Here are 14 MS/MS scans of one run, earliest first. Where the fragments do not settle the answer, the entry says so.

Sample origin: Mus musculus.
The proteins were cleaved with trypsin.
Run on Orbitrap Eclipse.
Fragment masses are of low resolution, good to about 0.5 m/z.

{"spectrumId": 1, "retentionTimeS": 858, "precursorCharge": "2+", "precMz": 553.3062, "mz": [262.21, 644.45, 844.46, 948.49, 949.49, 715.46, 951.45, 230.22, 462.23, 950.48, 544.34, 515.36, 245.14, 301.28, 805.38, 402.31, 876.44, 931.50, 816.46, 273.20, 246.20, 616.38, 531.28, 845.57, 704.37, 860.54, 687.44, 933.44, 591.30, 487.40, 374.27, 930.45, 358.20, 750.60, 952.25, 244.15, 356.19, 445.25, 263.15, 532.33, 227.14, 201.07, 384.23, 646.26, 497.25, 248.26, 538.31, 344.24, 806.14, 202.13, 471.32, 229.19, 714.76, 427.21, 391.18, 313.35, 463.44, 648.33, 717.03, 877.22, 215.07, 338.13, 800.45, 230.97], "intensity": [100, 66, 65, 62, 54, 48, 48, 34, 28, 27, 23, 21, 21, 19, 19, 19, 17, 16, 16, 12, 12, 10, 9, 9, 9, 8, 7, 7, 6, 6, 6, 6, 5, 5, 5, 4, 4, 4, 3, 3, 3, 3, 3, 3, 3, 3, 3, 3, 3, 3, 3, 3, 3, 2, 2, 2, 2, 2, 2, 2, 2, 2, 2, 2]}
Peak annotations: y2-H2O at 244.15, y2-NH3 at 245.14, y2 at 262.21, a1 at 273.20, b1 at 301.28, b2-H2O at 384.23, y3 at 391.18, b2 at 402.31, y4-NH3 at 445.25, y4 at 462.23, a3 at 487.40, b3-H2O at 497.25, b3 at 515.36, precursor-H2O^2+ at 544.34, y5 at 591.30, a4 at 616.38, b4 at 644.45, y6 at 704.37, b5 at 715.46, y7 at 805.38, a6 at 816.46, b6 at 844.46, b6 isotope at 845.57, b7 at 931.50
First choice: [+229.1629]-ATLEAESR
Posterior probability: 99%
Mods: a TMT 6/10/11-plex tag on the N-terminus
Elemental formula: C43[13C]4H81N12[15N]O17
Explained intensity: 59%

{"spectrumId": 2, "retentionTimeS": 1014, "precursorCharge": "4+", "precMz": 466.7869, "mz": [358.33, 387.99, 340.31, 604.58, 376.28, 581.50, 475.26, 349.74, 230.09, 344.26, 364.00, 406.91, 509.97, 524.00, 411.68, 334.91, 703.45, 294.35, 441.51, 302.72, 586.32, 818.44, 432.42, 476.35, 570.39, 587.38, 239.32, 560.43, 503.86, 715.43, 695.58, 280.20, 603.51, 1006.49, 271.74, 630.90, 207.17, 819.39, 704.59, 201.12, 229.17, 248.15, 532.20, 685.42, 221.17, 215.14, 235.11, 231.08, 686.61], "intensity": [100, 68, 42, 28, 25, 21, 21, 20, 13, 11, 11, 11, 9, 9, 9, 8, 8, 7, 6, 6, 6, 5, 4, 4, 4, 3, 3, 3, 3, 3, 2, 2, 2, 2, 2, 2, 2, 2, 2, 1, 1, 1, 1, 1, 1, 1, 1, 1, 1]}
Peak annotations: b1^2+ at 294.35, y3^2+ at 302.72, b2^2+ or y1-H2O at 358.33, y1 at 376.28, b6^3+ at 387.99, b3^2+ at 406.91, y2 at 475.26, y2 isotope at 476.35, b5^2+ at 524.00, b6^2+ at 581.50, y3-H2O at 586.32, b8^2+ at 695.58, y4 at 703.45, y4 isotope at 704.59, b2 at 715.43, y5 at 818.44, y5 isotope at 819.39
First choice: [+229.1629]-K[+229.1629]QPPHDVEVK[+229.1629]
Posterior probability: 99%
Mods: a TMT 6/10/11-plex tag on the N-terminus, a TMT 6/10/11-plex tag on K1 and a TMT 6/10/11-plex tag on K10
Elemental formula: C76[13C]12H145N18[15N]3O22
Explained intensity: 60%

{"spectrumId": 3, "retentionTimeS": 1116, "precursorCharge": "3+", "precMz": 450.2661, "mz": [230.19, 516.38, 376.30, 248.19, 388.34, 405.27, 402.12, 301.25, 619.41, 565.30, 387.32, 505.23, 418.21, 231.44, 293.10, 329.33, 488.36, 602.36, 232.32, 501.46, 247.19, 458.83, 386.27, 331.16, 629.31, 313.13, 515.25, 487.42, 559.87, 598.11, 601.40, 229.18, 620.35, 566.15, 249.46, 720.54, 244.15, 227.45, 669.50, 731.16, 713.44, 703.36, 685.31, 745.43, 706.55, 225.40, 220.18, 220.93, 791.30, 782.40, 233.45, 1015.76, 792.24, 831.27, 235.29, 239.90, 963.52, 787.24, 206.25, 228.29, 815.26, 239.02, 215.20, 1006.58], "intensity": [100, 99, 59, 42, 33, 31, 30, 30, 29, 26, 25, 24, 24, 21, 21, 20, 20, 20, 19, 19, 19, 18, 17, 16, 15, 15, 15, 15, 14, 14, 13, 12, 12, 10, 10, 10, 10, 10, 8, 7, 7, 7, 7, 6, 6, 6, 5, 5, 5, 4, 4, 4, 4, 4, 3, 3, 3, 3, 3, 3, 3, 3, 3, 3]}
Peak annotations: b1 at 301.25, y1 at 376.30, b2 at 388.34, b7^2+ or y2-H2O at 487.42, a3 or y2-NH3 at 488.36, y2 at 505.23, b3 at 516.38, y3-H2O at 601.40, y3-NH3 at 602.36, y3 at 619.41, y3 isotope at 620.35, b4 at 629.31, b5-NH3 at 713.44, y4 at 720.54
First choice: [+229.1629]-ASQLTNEK[+229.1629]
Posterior probability: 99%
Mods: a TMT 6/10/11-plex tag on the N-terminus and a TMT 6/10/11-plex tag on K8
Elemental formula: C52[13C]8H103N13[15N]2O19
Explained intensity: 37%

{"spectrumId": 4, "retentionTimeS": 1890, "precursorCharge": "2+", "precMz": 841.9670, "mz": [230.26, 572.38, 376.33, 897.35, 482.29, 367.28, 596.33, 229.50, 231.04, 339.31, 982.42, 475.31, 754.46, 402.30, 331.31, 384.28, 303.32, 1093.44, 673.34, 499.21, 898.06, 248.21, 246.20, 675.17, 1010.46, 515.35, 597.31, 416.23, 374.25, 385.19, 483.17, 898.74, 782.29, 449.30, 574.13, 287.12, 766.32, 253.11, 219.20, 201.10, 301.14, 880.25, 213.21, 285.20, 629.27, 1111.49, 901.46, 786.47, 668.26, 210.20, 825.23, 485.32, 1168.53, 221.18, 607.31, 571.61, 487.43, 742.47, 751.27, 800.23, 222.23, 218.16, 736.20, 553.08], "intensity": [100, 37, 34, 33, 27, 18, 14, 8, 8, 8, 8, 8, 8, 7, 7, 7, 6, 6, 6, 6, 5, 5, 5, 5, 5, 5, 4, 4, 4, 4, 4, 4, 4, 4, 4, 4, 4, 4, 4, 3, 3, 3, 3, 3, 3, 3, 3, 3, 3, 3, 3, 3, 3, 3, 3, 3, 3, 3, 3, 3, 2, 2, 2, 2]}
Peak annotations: a1 at 339.31, b1 at 367.28, y1 at 376.33, y2 at 475.31, b2 at 482.29, b2 isotope at 483.17, y3 at 572.38, b3 at 596.33, b3 isotope at 597.31, y4 at 673.34, a4 at 754.46, b4 at 782.29, y5 at 786.47, b5 at 897.35, y6 at 901.46, a6 at 982.42, b6 at 1010.46, b7-H2O at 1093.44, b7 at 1111.49
First choice: [+229.1629]-HDNWDLTPVK[+229.1629]
Posterior probability: 99%
Mods: a TMT 6/10/11-plex tag on the N-terminus and a TMT 6/10/11-plex tag on K10
Elemental formula: C71[13C]8H121N17[15N]2O21
Explained intensity: 46%

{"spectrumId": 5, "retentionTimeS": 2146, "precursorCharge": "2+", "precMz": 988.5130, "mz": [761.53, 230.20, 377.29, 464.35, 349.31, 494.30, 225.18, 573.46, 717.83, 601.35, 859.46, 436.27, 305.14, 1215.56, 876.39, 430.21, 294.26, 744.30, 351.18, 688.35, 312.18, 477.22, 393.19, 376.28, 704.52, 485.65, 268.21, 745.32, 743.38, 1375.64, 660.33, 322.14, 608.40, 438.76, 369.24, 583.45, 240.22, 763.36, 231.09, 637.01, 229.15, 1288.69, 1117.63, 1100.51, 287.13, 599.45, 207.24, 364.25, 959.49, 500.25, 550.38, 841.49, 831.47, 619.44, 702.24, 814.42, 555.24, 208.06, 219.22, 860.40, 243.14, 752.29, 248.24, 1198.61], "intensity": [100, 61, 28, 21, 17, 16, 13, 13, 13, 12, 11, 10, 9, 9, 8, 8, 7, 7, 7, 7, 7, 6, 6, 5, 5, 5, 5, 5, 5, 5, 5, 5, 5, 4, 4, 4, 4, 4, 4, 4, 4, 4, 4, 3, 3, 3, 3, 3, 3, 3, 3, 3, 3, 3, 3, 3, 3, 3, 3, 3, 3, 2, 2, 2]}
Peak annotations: y2-NH3 at 305.14, y2 at 322.14, a1 at 349.31, y3-NH3 at 376.28, b1 at 377.29, y3 at 393.19, a2 at 436.27, y8^2+ at 438.76, b2 at 464.35, y4-NH3 at 477.22, y4 at 494.30, a3 at 573.46, b3-H2O at 583.45, b3 at 601.35, a4 at 660.33, b4 at 688.35, y6 at 704.52, y7-H2O at 743.38, y7 at 761.53, a6 at 831.47, b6-H2O at 841.49, b6 at 859.46, b6 isotope at 860.40, y8 at 876.39, a7 at 959.49, y10 at 1117.63, b9-NH3 at 1198.61, b9 at 1215.56, y12 at 1288.69, y13 at 1375.64
First choice: [+229.1629]-FSHSGNQLDGPITAFR
Posterior probability: 99%
Mods: a TMT 6/10/11-plex tag on the N-terminus
Elemental formula: C85[13C]4H135N24[15N]O26
Explained intensity: 61%

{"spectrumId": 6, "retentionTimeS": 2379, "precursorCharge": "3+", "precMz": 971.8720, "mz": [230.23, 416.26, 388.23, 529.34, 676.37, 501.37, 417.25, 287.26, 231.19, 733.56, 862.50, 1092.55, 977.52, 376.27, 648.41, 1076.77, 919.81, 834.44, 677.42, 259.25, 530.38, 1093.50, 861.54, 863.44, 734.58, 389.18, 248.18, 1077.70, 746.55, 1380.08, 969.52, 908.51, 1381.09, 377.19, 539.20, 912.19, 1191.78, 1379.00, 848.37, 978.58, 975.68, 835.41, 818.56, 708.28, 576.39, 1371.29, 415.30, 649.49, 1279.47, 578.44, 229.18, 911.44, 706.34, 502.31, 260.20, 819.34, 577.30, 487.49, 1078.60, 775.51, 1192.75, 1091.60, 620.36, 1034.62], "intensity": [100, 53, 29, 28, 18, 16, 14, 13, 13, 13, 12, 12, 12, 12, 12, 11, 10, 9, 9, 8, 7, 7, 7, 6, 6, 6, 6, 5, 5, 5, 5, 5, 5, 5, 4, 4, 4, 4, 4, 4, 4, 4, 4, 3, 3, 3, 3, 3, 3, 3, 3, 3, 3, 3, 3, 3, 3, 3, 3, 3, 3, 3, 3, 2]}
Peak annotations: a1 at 259.25, b1 at 287.26, y1 at 376.27, a2 at 388.23, b2 at 416.26, b2 isotope at 417.25, a3 at 501.37, b3 at 529.34, b3 isotope at 530.38, a4 at 648.41, b4 at 676.37, b4 isotope at 677.42, y2 at 733.56, y2 isotope at 734.58, y8^2+ at 818.56, a5 at 834.44, b5 at 862.50, b5 isotope at 863.44, b12^2+ at 919.81, y4 at 975.68, b6 at 977.52, b6 isotope at 978.58, y5 at 1076.77, y5 isotope at 1077.70, b7 at 1092.55, b7 isotope at 1093.50, y6 at 1191.78, y6 isotope at 1192.75
First choice: [+229.1629]-GELFWDDGESK[+229.1629]DTIEK[+229.1629]K[+229.1629]
Posterior probability: 99%
Mods: a TMT 6/10/11-plex tag on the N-terminus, a TMT 6/10/11-plex tag on K11, a TMT 6/10/11-plex tag on K16 and a TMT 6/10/11-plex tag on K17
Elemental formula: C120[13C]16H213N25[15N]4O40
Explained intensity: 59%

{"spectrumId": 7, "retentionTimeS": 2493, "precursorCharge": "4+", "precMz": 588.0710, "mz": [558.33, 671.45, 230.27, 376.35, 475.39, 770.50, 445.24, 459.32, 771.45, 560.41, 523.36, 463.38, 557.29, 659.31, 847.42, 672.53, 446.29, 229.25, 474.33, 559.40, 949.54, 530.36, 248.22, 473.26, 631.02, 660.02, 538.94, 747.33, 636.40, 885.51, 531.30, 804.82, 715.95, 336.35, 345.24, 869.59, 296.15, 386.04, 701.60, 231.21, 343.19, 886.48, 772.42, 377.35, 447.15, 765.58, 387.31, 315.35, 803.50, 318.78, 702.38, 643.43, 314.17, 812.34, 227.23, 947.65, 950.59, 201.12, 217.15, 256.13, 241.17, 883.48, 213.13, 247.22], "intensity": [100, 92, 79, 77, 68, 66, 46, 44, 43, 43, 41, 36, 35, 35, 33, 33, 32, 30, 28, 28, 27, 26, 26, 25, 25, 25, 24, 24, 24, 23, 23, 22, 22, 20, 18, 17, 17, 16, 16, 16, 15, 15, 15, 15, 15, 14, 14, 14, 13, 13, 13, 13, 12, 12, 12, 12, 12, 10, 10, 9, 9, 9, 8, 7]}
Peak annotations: y3^2+ at 318.78, y1 at 376.35, y1 isotope at 377.35, b2 at 445.24, y6^2+ at 475.39, y2 at 523.36, a3 at 530.36, b3 at 558.33, b3 isotope at 559.40, y3 at 636.40, a4 at 643.43, b4 at 671.45, b4 isotope at 672.53, y4 at 765.58, b5 at 770.50, b6 at 869.59, y6 at 949.54, y6 isotope at 950.59
First choice: [+229.1629]-SQLIVVEEGSEPSELM[+15.9949]K[+229.1629]
Posterior probability: 99%
Mods: a TMT 6/10/11-plex tag on the N-terminus, oxidation on M16 and a TMT 6/10/11-plex tag on K17
Elemental formula: C96[13C]8H175N21[15N]2O35S
Explained intensity: 41%

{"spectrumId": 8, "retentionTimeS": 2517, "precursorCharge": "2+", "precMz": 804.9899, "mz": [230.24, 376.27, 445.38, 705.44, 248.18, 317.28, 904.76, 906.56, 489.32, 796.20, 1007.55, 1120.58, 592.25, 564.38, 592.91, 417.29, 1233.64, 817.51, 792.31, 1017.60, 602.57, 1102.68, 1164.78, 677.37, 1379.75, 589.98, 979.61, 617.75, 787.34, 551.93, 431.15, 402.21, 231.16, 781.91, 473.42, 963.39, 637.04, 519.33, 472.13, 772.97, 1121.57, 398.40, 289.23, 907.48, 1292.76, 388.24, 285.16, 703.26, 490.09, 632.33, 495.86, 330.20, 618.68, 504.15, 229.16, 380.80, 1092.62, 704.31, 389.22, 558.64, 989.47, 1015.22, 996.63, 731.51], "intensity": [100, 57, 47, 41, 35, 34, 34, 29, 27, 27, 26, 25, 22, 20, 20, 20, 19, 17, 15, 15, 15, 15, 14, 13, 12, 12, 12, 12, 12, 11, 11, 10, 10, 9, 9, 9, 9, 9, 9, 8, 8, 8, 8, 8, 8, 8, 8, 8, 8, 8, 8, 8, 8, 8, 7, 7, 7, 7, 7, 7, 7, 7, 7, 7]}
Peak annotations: a1 at 289.23, b1 at 317.28, y1 at 376.27, a2 at 417.29, b2 at 445.38, y2 at 489.32, a3 at 564.38, b3 at 592.25, y3 at 602.57, a4 at 677.37, y4 at 703.26, b4 at 705.44, b5 at 792.31, precursor-H2O^2+ at 796.20, y5 at 817.51, y6 at 904.76, b6 at 906.56, b6 isotope at 907.48, b7-H2O at 989.47, b7 at 1007.55, y7 at 1017.60, a8 at 1092.62, b8-H2O at 1102.68, b8 at 1120.58, b8 isotope at 1121.57, y8 at 1164.78, b9 at 1233.64, y9 at 1292.76
First choice: [+229.1629]-SQFLSNTIIK[+229.1629]
Posterior probability: 99%
Mods: a TMT 6/10/11-plex tag on the N-terminus and a TMT 6/10/11-plex tag on K10
Elemental formula: C68[13C]8H127N15[15N]2O20
Explained intensity: 57%

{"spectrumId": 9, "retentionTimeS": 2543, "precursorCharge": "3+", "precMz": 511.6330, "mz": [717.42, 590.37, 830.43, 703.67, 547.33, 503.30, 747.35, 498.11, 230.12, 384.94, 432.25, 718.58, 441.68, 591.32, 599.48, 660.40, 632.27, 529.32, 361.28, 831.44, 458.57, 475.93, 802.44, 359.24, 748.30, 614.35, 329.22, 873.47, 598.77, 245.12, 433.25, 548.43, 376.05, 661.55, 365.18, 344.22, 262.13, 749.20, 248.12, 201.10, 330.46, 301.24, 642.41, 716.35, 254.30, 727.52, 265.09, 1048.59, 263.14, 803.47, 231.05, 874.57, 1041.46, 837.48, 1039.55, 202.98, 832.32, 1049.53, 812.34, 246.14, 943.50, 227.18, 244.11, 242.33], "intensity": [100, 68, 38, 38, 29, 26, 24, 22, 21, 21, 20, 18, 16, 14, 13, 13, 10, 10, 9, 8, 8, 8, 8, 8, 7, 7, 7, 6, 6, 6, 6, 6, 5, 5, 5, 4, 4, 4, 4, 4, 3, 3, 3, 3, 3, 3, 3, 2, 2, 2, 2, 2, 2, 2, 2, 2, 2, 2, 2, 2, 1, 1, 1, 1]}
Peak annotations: y2-NH3 at 245.12, y2 at 262.13, y3-NH3 at 344.22, b1 at 359.24, y3 at 361.28, y4 at 432.25, y4 isotope at 433.25, y5 at 503.30, b3-H2O at 529.32, b3 at 547.33, b3 isotope at 548.43, y6 at 590.37, y6 isotope at 591.32, b4-H2O at 642.41, b4 at 660.40, b4 isotope at 661.55, b5 at 717.42, b5 isotope at 718.58, b6 at 830.43, b6 isotope at 831.44, y9 at 873.47, y9 isotope at 874.57
First choice: [+229.1629]-ETSIGILSAAVSR
Posterior probability: 99%
Mods: a TMT 6/10/11-plex tag on the N-terminus
Elemental formula: C63[13C]4H118N17[15N]O22
Explained intensity: 59%

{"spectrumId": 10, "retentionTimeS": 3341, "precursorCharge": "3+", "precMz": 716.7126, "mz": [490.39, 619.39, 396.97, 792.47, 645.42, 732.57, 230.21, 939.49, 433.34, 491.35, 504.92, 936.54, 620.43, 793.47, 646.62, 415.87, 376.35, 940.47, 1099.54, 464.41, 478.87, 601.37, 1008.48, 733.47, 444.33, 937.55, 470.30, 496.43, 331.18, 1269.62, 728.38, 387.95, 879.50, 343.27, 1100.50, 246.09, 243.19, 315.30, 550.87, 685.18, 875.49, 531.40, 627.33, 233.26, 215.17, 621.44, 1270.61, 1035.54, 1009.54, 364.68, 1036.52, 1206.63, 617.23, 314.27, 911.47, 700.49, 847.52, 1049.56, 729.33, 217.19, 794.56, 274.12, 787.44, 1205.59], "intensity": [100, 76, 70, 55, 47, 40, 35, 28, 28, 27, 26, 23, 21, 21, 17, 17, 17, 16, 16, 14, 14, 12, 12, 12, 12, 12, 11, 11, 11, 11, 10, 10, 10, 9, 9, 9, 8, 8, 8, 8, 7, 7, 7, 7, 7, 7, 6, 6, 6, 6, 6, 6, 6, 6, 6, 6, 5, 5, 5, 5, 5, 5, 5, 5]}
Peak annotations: y2^2+ at 217.19, a1 at 315.30, b1 at 343.27, y1 at 376.35, b5^2+ at 396.97, y2 at 433.34, b2 at 444.33, b6^2+ at 470.30, y3 at 490.39, y3 isotope at 491.35, b3 at 531.40, y4-H2O at 601.37, y4 at 619.39, y4 isotope at 620.43, b4 at 645.42, b4 isotope at 646.62, y5 at 732.57, y5 isotope at 733.47, b5 at 792.47, b5 isotope at 793.47, y6 at 879.50, a6 at 911.47, y7 at 936.54, y7 isotope at 937.55, b6 at 939.49, b6 isotope at 940.47, y8 at 1049.56, b7 at 1099.54, b7 isotope at 1100.50, b9 at 1269.62, b9 isotope at 1270.61
First choice: [+229.1629]-ITSNM[+15.9949]FC[+57.0215]LGFLEGGK[+229.1629]
Posterior probability: 99%
Mods: a TMT 6/10/11-plex tag on the N-terminus, oxidation on M5, carbamidomethylation on C7 and a TMT 6/10/11-plex tag on K15
Elemental formula: C90[13C]8H156N20[15N]2O27S2
Explained intensity: 71%

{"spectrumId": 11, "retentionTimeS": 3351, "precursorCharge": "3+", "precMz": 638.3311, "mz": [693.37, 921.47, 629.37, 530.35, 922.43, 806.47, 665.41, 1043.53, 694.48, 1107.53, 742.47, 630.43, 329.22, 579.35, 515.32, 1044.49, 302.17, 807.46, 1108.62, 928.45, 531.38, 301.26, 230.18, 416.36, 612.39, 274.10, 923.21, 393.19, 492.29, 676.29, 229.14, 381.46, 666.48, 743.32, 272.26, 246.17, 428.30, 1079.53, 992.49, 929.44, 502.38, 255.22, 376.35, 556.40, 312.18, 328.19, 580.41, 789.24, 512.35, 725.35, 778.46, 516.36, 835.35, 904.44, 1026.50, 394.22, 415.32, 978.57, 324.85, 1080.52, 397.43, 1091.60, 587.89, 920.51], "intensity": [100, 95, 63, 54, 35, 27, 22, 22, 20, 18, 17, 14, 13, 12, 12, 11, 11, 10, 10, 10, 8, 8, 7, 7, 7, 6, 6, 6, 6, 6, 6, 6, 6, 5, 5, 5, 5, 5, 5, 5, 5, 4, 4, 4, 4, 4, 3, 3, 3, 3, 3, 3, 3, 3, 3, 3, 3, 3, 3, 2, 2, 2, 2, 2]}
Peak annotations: y2-NH3 at 229.14, y2 at 246.17, a1 at 301.26, b1 at 329.22, y3 at 393.19, b2 at 416.36, y4 at 492.29, a3 at 502.38, b3-H2O at 512.35, b3 at 530.35, b3 isotope at 531.38, y5 at 579.35, y5 isotope at 580.41, a4 at 665.41, y6 or b4 at 693.37, a5 at 778.46, y7 or b5 at 806.47, b6-NH3 at 904.44, b6 at 921.47, b6 isotope at 922.43, y8 at 992.49, y9 or b7 at 1107.53
First choice: [+229.1629]-VSNYIDWINSVM[+15.9949]AR
Posterior probability: 99%
Mods: a TMT 6/10/11-plex tag on the N-terminus and oxidation on M12
Elemental formula: C82[13C]4H134N21[15N]O25S
Explained intensity: 58%

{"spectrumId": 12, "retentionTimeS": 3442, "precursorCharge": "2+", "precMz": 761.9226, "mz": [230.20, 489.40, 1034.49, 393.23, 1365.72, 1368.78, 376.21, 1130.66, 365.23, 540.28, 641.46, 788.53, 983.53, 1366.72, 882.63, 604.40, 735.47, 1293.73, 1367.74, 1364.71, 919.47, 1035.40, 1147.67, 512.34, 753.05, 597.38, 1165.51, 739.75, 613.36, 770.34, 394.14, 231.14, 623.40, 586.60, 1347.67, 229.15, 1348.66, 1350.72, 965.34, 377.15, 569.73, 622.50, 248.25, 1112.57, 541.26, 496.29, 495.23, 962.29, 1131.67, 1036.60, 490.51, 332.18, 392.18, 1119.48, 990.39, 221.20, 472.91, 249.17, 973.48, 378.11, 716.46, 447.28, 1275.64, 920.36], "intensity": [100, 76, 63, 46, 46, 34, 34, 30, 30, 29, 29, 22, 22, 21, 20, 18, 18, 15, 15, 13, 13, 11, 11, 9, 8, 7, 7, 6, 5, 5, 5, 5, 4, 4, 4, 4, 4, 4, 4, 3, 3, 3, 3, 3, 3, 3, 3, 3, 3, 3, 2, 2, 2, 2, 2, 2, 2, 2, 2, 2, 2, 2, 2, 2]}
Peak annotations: a1 at 365.23, y1 at 376.21, y1 isotope at 377.15, b1 at 393.23, b1 isotope at 394.14, y2 at 489.40, y2 isotope at 490.51, a2 at 512.34, b2 at 540.28, b2 isotope at 541.26, y3 at 604.40, a3 at 613.36, b3-H2O at 623.40, b3 at 641.46, y4 at 735.47, precursor-H2O^2+ at 753.05, b4-H2O at 770.34, b4 at 788.53, y5 at 882.63, b5 at 919.47, b5 isotope at 920.36, y6 at 983.53, b6 at 1034.49, b6 isotope at 1035.40, y7-H2O at 1112.57, y7 at 1130.66, y7 isotope at 1131.67, b7 at 1147.67
First choice: [+229.1629]-YFTFMDLK[+229.1629]
Posterior probability: 99%
Mods: a TMT 6/10/11-plex tag on the N-terminus and a TMT 6/10/11-plex tag on K8
Elemental formula: C68[13C]8H113N11[15N]2O17S
Explained intensity: 61%

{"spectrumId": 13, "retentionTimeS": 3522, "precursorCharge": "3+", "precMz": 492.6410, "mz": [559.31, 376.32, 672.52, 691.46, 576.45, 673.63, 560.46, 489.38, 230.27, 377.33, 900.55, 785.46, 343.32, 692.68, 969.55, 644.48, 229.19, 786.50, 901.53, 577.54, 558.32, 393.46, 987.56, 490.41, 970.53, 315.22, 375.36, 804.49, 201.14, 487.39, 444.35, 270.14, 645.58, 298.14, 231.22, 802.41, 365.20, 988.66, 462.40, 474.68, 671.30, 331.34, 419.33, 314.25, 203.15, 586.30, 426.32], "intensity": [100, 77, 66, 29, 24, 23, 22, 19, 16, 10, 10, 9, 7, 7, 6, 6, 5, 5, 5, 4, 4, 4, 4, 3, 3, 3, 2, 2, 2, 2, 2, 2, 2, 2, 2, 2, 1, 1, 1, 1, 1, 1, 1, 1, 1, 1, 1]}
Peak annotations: a1 at 315.22, b1 at 343.32, y1 at 376.32, y1 isotope at 377.33, b5^2+ at 393.46, b2 at 444.35, y2 at 489.38, y2 isotope at 490.41, b3 at 559.31, b3 isotope at 560.46, y3 at 576.45, y3 isotope at 577.54, b4 at 672.52, b4 isotope at 673.63, y4 at 691.46, b5 at 785.46, y5 at 804.49, b6 at 900.55, b6 isotope at 901.53, b7-H2O at 969.55, b7-H2O isotope at 970.53, b7 at 987.56, b7 isotope at 988.66
First choice: [+229.1629]-ITDILDSIK[+229.1629]
Posterior probability: 99%
Mods: a TMT 6/10/11-plex tag on the N-terminus and a TMT 6/10/11-plex tag on K9
Elemental formula: C61[13C]8H120N12[15N]2O20
Explained intensity: 86%

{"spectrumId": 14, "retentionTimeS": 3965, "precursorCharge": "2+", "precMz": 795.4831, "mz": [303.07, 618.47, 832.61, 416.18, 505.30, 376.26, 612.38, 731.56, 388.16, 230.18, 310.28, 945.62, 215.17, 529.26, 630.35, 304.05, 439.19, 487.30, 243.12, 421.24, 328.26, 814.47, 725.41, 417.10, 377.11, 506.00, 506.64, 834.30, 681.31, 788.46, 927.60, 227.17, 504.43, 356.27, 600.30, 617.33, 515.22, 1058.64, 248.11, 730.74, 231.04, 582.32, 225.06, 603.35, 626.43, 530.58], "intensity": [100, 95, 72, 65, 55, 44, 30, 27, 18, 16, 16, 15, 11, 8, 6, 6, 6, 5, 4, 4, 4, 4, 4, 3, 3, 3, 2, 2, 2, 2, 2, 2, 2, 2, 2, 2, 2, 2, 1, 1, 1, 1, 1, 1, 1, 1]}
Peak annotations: y1 at 376.26, y1 isotope at 377.11, b4-H2O at 612.38, b4 at 630.35, b6-H2O at 814.47, b6 at 832.61, b7-H2O at 927.60, b7 at 945.62, b8 at 1058.64
First choice: [+229.1629]-EAISDSLLRK[+229.1629]
Posterior probability: 65%